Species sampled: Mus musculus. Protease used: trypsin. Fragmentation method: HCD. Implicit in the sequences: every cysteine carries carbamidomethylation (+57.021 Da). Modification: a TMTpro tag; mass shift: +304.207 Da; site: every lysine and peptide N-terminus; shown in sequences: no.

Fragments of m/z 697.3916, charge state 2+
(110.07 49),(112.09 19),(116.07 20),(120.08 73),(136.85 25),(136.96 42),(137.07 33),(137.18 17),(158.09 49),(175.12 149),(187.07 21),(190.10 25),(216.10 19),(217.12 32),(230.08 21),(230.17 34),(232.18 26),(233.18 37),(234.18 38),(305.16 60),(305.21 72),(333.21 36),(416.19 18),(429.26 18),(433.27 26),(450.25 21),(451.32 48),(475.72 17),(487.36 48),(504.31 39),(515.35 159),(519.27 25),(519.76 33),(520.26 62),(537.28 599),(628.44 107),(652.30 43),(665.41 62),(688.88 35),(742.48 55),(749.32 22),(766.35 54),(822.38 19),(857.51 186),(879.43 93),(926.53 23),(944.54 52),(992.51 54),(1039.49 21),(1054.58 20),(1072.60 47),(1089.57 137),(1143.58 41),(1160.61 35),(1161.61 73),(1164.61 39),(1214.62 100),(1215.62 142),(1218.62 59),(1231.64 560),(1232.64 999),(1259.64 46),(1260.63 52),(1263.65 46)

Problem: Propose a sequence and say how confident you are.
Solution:
1) PLLNDSQFR 99%

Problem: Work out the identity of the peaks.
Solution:
m/z 112.09: Imm-R-NH3
m/z 120.08: Imm-F
m/z 158.09: y1-NH3+
m/z 175.12: y1+
m/z 305.16: y2-NH3+
m/z 305.21: intact tag
m/z 450.25: y3+
m/z 487.36: a2+
m/z 515.35: b2+
m/z 519.27: y4-H2O+
m/z 520.26: y4-NH3+
m/z 537.28: y4+
m/z 628.44: b3+
m/z 652.30: y5+
m/z 688.88: precursor-NH3++
m/z 742.48: b4+
m/z 749.32: y6-NH3+
m/z 766.35: y6+
m/z 857.51: b5+
m/z 879.43: y7+
m/z 926.53: b6-H2O+
m/z 944.54: b6+
m/z 992.51: y8+
m/z 1054.58: b7-H2O+
m/z 1072.60: b7+

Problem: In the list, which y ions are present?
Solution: y1, y3, y4, y5, y6, y7 and y8.

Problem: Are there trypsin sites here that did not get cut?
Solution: No site was missed.

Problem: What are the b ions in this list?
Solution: b2, b3, b4, b5, b6 and b7.

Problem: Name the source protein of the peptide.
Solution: Carnitine O-palmitoyltransferase 2, mitochondrial (Cpt2, P52825), residues 70 to 78.